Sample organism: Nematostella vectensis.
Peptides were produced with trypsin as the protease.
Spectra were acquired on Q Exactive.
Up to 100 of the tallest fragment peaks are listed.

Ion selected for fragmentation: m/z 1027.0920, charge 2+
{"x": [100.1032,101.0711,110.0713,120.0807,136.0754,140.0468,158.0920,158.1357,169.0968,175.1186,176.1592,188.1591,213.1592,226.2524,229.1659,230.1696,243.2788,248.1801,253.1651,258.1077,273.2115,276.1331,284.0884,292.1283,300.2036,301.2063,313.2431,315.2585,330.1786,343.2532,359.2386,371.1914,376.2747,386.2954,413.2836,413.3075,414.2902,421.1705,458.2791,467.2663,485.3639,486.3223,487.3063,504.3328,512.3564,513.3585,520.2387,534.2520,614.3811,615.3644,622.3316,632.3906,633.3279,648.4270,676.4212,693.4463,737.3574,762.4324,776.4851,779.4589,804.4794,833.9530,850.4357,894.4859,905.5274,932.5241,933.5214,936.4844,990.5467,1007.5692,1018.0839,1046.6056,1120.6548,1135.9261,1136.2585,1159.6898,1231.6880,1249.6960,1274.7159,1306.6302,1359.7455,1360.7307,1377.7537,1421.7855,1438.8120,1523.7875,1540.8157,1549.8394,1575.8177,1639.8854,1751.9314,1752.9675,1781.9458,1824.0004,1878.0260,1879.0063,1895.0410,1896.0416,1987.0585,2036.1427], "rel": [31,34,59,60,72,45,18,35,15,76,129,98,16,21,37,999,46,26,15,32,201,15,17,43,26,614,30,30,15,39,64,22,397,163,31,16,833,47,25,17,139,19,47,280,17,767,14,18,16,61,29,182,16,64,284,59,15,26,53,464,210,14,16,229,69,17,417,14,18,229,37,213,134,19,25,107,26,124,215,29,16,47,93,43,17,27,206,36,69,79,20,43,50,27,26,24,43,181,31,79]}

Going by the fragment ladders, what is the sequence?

For precursor m/z 1027.0920 and charge 2+: neutral mass 2052.169 Da.

y ladder, starting at 19.018 for water plus a proton, read from the C-terminus:
y1 376.2747: +357.2569 = K(+229.16)
y2 504.3328: +128.0581 = Q
y3 632.3906: +128.0578 = Q
y4 779.4589: +147.0683 = F
y5 894.4859: +115.0270 = D
y6 1007.5692: +113.0833 = L/I
y7 1120.6548: +113.0856 = L/I
y8 1249.6960: +129.0412 = E
y9 1377.7537: +128.0577 = Q
y10 1540.8157: +163.0620 = Y
y11 1639.8854: +99.0697 = V
y12 1752.9675: +113.0821 = L/I
From the end of the y ladder to the whole peptide (MH+): 300.21 = A with the terminal +229.16

b-ion ladder, read starting at the N-terminus, from a single proton (1.007):
b1 301.2063: +300.1990 = A with the terminal +229.16
b2 414.2902: +113.0839 = L/I
b3 513.3585: +99.0683 = V
b4 676.4212: +163.0627 = Y
b5 804.4794: +128.0582 = Q
b6 933.5214: +129.0420 = E
b7 1046.6056: +113.0842 = L/I
b8 1159.6898: +113.0842 = L/I
b9 1274.7159: +115.0261 = D
b10 1421.7855: +147.0696 = F
b11 1549.8394: +128.0539 = Q
What remains between the final b ion and the whole peptide (MH+, less water)? 485.33 = a gap that fits K(+229.16) + Q (order open)

The match is the peptide (+229.16)-ALVYQEILDFQQK(+229.16). Its calculated mass is 2052.166 Da. Caveat: nothing in these steps tells L from I.

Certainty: almost certain, 99%
Annotated peaks:
ion	m/z
intact tag	230.17
b2	414.29
b3	513.36
b1	301.21
y4	779.46
b6	933.52
y1	376.27
b4	676.42
y2	504.33
y6	1007.57
y5	894.49
b9	1274.72
b7	1046.61
b5	804.48
y10	1540.82
a1	273.21
y3	632.39
a2	386.30
a3	485.36
y7	1120.65
y8	1249.70
b8	1159.69
y9	1377.75
y11	1639.89
Imm-Y	136.08
a6	905.53
a4	648.43
y3-NH3	615.36
Imm-F	120.08
a5	776.49
y9-NH3	1360.73
YQE internal	421.17
y2-NH3	487.31
b10	1421.79
y12	1752.97
YQ internal	292.13
prec-H2O++	1018.08
b11	1549.84
Imm-Q	101.07
QE internal	258.11
y10-NH3	1523.79
y8-H2O	1231.69
y4-NH3	762.43
QEI internal	371.19
y2-H2O	486.32
YQEI internal	534.25
y6-NH3	990.55
y3-H2O	614.38
LV internal	213.16
y9-H2O	1359.75
FQ internal	276.13
VYQE internal	520.24